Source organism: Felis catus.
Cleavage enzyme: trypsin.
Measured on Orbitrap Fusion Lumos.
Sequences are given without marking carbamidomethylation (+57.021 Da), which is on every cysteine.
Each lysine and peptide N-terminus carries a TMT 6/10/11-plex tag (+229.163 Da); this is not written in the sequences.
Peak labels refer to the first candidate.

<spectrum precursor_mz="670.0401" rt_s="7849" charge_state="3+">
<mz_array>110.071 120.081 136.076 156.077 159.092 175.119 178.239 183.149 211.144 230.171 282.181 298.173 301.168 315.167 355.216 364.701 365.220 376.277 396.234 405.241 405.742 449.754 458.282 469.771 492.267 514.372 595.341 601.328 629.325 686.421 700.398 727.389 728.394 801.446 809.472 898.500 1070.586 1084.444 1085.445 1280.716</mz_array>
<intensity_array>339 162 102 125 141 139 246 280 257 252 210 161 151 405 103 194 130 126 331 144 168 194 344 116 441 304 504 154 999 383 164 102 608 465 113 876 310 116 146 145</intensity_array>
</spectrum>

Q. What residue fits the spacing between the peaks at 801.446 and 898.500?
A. The gap comes to 97.054. The residue that fits is proline (P), residue mass 97.053.

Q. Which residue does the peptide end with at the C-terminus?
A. It is arginine (R).

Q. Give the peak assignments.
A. {"y1 +R": 175.119, "y4 +ILI": 514.372, "y6 +GD": 686.421, "y7 +N(+0.98)": 801.446, "y8 +P": 898.500, "y8^2": 449.754, "y10 +AT": 1070.586, "y12 +PL": 1280.716, "b2 +FD": 492.267, "b3 +H": 629.325, "b3^2": 315.167, "b4 +V": 728.394, "b4^2": 364.701, "b6^2 +PL": 469.771, "a3": 601.328, "a4": 700.398, "internal PL-CO": 183.149, "internal PL": 211.144, "internal PLA": 282.181, "immonium H": 110.071, "immonium F": 120.081, "tag ion": 230.171}

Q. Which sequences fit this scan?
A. FDHVPLATPN(+0.98)GDILIR (99%)

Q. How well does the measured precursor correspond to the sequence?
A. The calculated m/z is 670.0403, so the error is -0.4 ppm.